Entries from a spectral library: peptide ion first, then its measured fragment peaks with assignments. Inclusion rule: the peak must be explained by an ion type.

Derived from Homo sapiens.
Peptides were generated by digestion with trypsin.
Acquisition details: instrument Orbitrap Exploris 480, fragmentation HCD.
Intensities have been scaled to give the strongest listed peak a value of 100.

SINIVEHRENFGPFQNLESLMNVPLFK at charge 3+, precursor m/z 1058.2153
mz=120.081; RelativeIntensity=26.5; id=imm. F
mz=129.102; RelativeIntensity=22.3; id=y1-H2O
mz=147.112; RelativeIntensity=16.7; id=y1
mz=173.128; RelativeIntensity=42.6; id=a2
mz=201.123; RelativeIntensity=25.7; id=b2
mz=294.181; RelativeIntensity=37.0; id=y2
mz=315.166; RelativeIntensity=60.2; id=b3
mz=428.249; RelativeIntensity=18.4; id=b4
mz=504.317; RelativeIntensity=100.0; id=y4
mz=656.358; RelativeIntensity=16.5; id=b6
mz=698.853; RelativeIntensity=16.5; id=b12²⁺
mz=941.967; RelativeIntensity=17.8; id=b16²⁺
mz=1048.594; RelativeIntensity=19.0; id=y9
mz=1063.026; RelativeIntensity=13.9; id=b18²⁺
mz=1177.622; RelativeIntensity=23.0; id=y10
mz=1285.633; RelativeIntensity=20.4; id=b22²⁺
mz=1339.661; RelativeIntensity=14.5; id=b11
Estimated confidence: 0.98

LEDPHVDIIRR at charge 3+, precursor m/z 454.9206
mz=175.119; RelativeIntensity=39.1; id=y1
mz=201.124; RelativeIntensity=4.8; id=int(DI-CO)
mz=207.123; RelativeIntensity=4.1; id=int(PH-CO)
mz=215.139; RelativeIntensity=24.5; id=a2
mz=229.119; RelativeIntensity=3.6; id=int(DI)
mz=235.119; RelativeIntensity=17.4; id=int(PH)
mz=237.133; RelativeIntensity=4.8; id=int(HV)
mz=243.135; RelativeIntensity=13.1; id=b2
mz=279.198; RelativeIntensity=8.7; id=y4²⁺
mz=335.870; RelativeIntensity=14.3; id=y8³⁺
mz=386.245; RelativeIntensity=11.5; id=y6²⁺
mz=446.260; RelativeIntensity=5.2; id=y7-NH3²⁺
mz=449.213; RelativeIntensity=11.0; id=int(DPHV)
mz=494.298; RelativeIntensity=3.9; id=y8-H2O²⁺
mz=494.789; RelativeIntensity=11.1; id=y8-NH3²⁺
mz=503.300; RelativeIntensity=100.0; id=y8²⁺
mz=552.301; RelativeIntensity=3.9; id=y9-NH3²⁺
mz=557.387; RelativeIntensity=7.3; id=y4
mz=560.816; RelativeIntensity=6.2; id=y9²⁺
mz=616.331; RelativeIntensity=7.7; id=y10-H2O²⁺
mz=625.333; RelativeIntensity=10.9; id=y10²⁺
mz=672.415; RelativeIntensity=7.4; id=y5
mz=754.459; RelativeIntensity=7.0; id=y6-NH3
mz=771.482; RelativeIntensity=5.8; id=y6
Estimated confidence: 0.99

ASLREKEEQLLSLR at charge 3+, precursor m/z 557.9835
mz=131.082; RelativeIntensity=19.2; id=a2
mz=141.066; RelativeIntensity=22.1; id=b2-H2O
mz=158.093; RelativeIntensity=14.2; id=y1-NH3
mz=159.076; RelativeIntensity=39.8; id=b2
mz=175.119; RelativeIntensity=100.0; id=y1
mz=288.203; RelativeIntensity=29.7; id=y2
mz=375.235; RelativeIntensity=43.1; id=y3
mz=407.725; RelativeIntensity=26.9; id=b7²⁺
mz=463.235; RelativeIntensity=13.0; id=b8-H2O²⁺
mz=488.318; RelativeIntensity=89.2; id=y4
mz=551.980; RelativeIntensity=17.6; id=prec-H2O³⁺
mz=552.309; RelativeIntensity=48.6; id=prec-NH3³⁺
mz=601.402; RelativeIntensity=80.1; id=y5
mz=685.396; RelativeIntensity=23.9; id=b6
mz=712.440; RelativeIntensity=12.8; id=y6-NH3
mz=729.462; RelativeIntensity=30.4; id=y6
mz=800.954; RelativeIntensity=14.3; id=y13²⁺
Estimated confidence: 0.99